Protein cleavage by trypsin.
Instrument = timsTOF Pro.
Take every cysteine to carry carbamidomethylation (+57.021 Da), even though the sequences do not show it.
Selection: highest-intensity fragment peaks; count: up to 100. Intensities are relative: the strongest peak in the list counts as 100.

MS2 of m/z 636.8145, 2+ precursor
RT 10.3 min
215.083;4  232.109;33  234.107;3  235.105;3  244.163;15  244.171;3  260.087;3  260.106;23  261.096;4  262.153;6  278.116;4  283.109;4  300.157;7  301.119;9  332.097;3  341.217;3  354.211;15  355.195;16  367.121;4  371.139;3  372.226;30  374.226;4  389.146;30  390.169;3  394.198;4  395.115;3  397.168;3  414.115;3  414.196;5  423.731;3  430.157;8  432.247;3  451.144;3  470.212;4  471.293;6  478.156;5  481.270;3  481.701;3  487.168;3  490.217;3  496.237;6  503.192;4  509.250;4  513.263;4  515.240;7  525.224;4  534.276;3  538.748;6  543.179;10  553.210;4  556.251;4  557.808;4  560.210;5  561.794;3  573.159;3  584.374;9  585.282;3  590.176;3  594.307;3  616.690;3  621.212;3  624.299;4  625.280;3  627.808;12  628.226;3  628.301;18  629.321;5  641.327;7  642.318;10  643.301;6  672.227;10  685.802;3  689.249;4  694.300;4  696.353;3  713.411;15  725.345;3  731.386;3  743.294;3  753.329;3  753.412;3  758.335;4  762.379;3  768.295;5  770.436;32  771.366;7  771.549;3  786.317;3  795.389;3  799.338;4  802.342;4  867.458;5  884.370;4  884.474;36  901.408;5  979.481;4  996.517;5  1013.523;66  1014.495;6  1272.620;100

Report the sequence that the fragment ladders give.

The precursor is at m/z 636.8145, its charge is 2+, and its neutral mass is 1271.614 Da.

y ladder, starting at 19.018 for water plus a proton, read from the C-terminus:
y2 244.163: +225.145 = a gap that could be K + P
y3 372.226: +128.063 = Q
y4 471.293: +99.067 = V
y5 584.374: +113.081 = L/I
y6 713.411: +129.037 = E
y7 770.436: +57.025 = G
y8 884.474: +114.038 = N
y9 1013.523: +129.049 = E
The last y ion falls 259.10 short of MH+, which corresponds to a gap that could be C(+57.02) + V, or M + Q

b ions read from the N-terminal end; the starting point is a proton (1.007):
b2 260.106: +259.099 = a gap that could be C(+57.02) + V, or M + Q
b3 389.146: +129.040 = E
b4 503.192: +114.046 = N
b5 560.210: +57.018 = G
b6 689.249: +129.039 = E
b7 802.342: +113.093 = L/I
b8 901.408: +99.066 = V
From the final b ion to the whole peptide (MH+ minus water): 353.20 = residues left unassigned

That gives [gap 259.099]ENGELVQ[gap 225.145]; these steps do not settle the rest. I and L are not distinguished.

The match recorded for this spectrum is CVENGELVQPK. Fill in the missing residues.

259.099 = C[+57.0215]V (calculated 259.099)
225.145 = PK (calculated 225.148)
Calculated mass 1271.618 Da; observed 1271.614 Da.

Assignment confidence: very high, 99%
Peak assignments: {"232.109": "a2", "244.163": "y2", "260.106": "b2", "300.157": "internal-GEL", "341.217": "internal-LVQ", "354.211": "y3-H2O", "355.195": "y3-NH3", "371.139": "b3-H2O", "372.226": "y3", "389.146": "b3", "414.196": "internal-NGEL", "430.157": "internal-ENGE", "471.293": "y4", "503.192": "b4", "543.179": "b5-NH3", "560.210": "b5", "584.374": "y5", "627.808": "p-H2O^2+", "628.301": "p-NH3^2+", "672.227": "b6-NH3", "689.249": "b6", "713.411": "y6", "753.412": "y7-NH3", "770.436": "y7", "802.342": "b7", "867.458": "y8-NH3", "884.370": "b8-NH3", "884.474": "y8", "901.408": "b8", "996.517": "y9-NH3", "1013.523": "y9", "1272.620": "p"}